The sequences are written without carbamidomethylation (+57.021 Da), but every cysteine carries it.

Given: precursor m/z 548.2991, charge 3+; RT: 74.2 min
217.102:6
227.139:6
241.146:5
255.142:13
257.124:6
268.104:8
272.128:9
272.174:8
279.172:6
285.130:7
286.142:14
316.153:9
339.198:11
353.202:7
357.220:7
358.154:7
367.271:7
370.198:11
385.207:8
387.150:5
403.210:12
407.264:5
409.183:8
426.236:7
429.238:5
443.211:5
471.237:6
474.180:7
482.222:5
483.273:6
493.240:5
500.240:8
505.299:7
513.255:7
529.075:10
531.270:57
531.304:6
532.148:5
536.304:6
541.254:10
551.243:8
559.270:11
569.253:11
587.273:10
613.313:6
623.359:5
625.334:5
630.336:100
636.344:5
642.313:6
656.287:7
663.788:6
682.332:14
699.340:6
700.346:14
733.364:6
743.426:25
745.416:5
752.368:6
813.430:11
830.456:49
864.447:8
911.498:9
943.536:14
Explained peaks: 255.142: y2-17; 272.174: y2; 286.142: b3; 385.207: b4; 387.150: DGVD internal; 403.210: y3; 482.222: b5-18; 500.240: b5; 531.270: y4; 559.270: a6; 569.253: b6-18; 587.273: b6; 613.313: y5-17; 630.336: y5; 682.332: b7-18; 700.346: b7; 743.426: y6; 813.430: b8; 830.456: y7; 943.536: y8
Match: LDGVDSLLSIVQMPR 0.99
Monoisotopic mass: 1641.8760 Da; Explained intensity: 57%; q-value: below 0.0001; Measured neutral mass: 1641.875 Da; Order not shown by the fragments: L1-G3, P14-R15

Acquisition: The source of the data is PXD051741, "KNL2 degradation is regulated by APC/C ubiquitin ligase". The sample analysed here came from Arabidopsis thaliana. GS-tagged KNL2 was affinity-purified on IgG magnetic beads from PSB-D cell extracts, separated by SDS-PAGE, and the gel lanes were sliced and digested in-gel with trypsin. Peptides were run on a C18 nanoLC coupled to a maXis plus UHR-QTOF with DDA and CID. Conditions of this sample: extract: IgG bead affinity purification, in-gel tryptic digest. enzyme=trypsin. Tandem mass spectra were obtained on maXis.